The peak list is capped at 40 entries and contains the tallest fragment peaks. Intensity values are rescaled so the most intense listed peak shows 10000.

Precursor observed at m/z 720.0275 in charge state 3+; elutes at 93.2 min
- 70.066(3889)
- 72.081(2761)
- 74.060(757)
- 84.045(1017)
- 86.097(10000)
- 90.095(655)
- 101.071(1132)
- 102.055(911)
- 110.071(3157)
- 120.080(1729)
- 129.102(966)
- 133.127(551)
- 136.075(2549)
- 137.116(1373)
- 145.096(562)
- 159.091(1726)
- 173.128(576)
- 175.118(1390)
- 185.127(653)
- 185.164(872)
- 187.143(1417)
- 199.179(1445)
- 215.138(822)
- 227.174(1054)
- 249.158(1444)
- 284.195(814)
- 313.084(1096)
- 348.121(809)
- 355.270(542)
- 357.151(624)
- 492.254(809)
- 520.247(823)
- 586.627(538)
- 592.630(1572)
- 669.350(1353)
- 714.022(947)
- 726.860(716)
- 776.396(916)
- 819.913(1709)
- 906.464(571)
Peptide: (pyro)-QSLAHSVDFTRPGTASTMLR
Confidence: 0.90
Modified residues: cyclisation to pyroglutamate on the N-terminus
Chemical formula: C92H148N28O30S
Monoisotopic mass: 2157.0637 Da
Precursor mass error: -1.4 ppm
Cleavages seen: 4 of 19
Protein match: LisH domain-containing protein ARMC9 (ARMC9, Q7Z3E5)
Organism: Homo sapiens
Neutral mass: 2157.061 Da
Peak assignments: imm(P) = 70.066, imm(V) = 72.081, imm(T) = 74.060, a1 = 84.045, imm(L/I) = 86.097, imm(Q) = 101.071, imm(H) = 110.071, imm(F) = 120.080, y1 = 175.118, int(LA) = 185.127, a5 = 492.254, b5 = 520.247, y12++ = 669.350, precursor-H2O+++ = 714.022, y13++ = 726.860

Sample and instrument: Species of origin: Homo sapiens. Recorded for this sample: strain: U2OS; material: cells; extract: cytosolic fraction; method: SILAC labelling, Q Exactive. Peptides were produced with trypsin as the protease. Fragment ions were generated by HCD.